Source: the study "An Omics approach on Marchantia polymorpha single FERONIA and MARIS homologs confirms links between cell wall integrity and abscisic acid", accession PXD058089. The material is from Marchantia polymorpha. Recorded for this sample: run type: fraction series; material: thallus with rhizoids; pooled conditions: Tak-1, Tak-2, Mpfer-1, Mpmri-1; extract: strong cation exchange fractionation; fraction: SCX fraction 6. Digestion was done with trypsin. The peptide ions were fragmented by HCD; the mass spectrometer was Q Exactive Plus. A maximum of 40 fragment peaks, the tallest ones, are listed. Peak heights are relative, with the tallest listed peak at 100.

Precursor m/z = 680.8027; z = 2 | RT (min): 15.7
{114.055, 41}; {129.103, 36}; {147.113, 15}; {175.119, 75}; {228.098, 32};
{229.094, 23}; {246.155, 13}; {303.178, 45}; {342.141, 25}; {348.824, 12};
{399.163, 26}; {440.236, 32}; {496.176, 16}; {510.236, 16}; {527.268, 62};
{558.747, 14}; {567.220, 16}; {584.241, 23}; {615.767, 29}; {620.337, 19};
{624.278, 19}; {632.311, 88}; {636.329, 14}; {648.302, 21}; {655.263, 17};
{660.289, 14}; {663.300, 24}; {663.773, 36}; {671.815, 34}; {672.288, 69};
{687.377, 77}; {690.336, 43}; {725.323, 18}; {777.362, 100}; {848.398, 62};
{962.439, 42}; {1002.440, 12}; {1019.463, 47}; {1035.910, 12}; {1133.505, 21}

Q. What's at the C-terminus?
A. R, that is, arginine.

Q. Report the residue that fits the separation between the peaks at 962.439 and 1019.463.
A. The residue mass of glycine (G) is 57.021, which matches the gap of 57.024.

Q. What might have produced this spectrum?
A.
1) (ac)-ANNGNASYSHQR | very high

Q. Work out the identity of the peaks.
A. y6 = 777.36, y1 = 175.12, prec-NH3++ = 672.29, y4 = 527.27, y7 = 848.40, y9 = 1019.46, y2 = 303.18, y5 = 690.34, y8 = 962.44, b1 = 114.06, b2 = 228.10, y3 = 440.24, y11-NH3++ = 615.77, b4 = 399.16, b3 = 342.14, internal-NN = 229.09, b6 = 584.24, y10 = 1133.51, y11++ = 624.28, b6-NH3 = 567.22, y9++ = 510.24, b5-NH3 = 496.18, y10-NH3++ = 558.75, y9-NH3 = 1002.44

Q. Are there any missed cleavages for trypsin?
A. There are none.

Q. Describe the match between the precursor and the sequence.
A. That is an error of -0.5 ppm, since the calculated m/z is 680.8031.

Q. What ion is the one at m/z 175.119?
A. Assignment for m/z 175.119: y1, i.e. the last residue (R), charge 1+.

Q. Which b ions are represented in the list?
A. b1, b2, b3, b4 and b6.